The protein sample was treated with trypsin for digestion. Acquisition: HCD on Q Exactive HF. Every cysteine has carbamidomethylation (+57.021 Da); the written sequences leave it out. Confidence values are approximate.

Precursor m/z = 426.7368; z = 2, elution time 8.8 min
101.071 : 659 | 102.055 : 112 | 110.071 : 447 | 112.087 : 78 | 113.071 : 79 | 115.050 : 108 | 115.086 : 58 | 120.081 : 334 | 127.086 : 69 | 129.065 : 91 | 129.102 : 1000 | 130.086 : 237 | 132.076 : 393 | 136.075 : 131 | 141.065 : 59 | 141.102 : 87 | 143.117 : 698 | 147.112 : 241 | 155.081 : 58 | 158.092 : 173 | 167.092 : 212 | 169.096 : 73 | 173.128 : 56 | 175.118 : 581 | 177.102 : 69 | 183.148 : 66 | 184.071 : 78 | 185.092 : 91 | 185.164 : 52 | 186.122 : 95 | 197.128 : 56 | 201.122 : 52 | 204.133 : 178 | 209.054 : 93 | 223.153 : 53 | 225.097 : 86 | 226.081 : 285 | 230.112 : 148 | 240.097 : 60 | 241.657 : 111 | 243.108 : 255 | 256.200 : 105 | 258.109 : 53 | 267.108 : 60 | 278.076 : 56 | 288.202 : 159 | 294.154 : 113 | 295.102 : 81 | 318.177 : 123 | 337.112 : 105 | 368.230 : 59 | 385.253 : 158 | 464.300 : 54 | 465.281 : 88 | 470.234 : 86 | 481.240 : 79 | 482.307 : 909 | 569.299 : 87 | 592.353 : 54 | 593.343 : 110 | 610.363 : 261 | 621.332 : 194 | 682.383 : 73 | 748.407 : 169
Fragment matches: 175.118 y1 +R | 288.202 y2 +I | 385.253 y3 +P | 482.307 y4 +P | 241.657 y4²⁺ | 610.363 y5 +Q | 243.108 b2 +NQ | 158.092 y1-NH3 | 368.230 y3-NH3 | 465.281 y4-NH3 | 593.343 y5-NH3 | 225.097 b2-H2O | 226.081 b2-NH3 | 101.071 immonium Q | 112.087 immonium R-NH3
Candidate: NQQPPIR (confident, 99%)
Modified residues: none
Molecular formula: C36H61N13O11
Bond coverage: 5 of 6
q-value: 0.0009
Measured neutral mass: 851.459 Da